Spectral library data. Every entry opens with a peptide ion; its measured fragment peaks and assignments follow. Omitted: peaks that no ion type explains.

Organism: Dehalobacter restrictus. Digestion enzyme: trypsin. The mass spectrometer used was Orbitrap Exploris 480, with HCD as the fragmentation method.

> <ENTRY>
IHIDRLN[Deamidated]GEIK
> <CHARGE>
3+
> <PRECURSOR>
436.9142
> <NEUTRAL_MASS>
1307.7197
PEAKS
    110.071 75 = immonium H
    129.102 95 = y1-18
    130.086 73 = y1-17
    147.113 100 = y1
    223.156 34 = a2
    251.151 61 = b2
    260.197 47 = y2
    399.219 66 = y10^3
    446.260 25 = y4
    500.246 12 = int(DRLN[Deamidated])
    525.271 12 = b9^2
    529.795 61 = y9^2
    598.323 26 = y10^2
//
Match probability: 0.90

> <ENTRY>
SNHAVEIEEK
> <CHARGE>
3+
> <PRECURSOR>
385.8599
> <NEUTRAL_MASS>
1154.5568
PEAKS
    110.071 100 = immonium H
    129.102 48 = y1-18
    130.086 40 = y1-17
    147.113 47 = y1
    209.104 15 = int(HA)
    215.139 72 = int(EI-28)
    225.123 13 = int(EI-18)
    243.134 33 = int(EI)
    252.109 12 = int(NH)
    258.145 49 = y2-18
    276.155 30 = y2
    321.130 19 = b3-18
    322.114 13 = b3-17
    339.141 51 = b3
    393.152 17 = b4-17
    405.198 32 = y3
    410.178 78 = b4
    509.247 42 = b5
    518.283 34 = y4
    629.314 32 = y5-18
    638.290 25 = b6
    647.325 14 = y5
//
Match probability: 0.99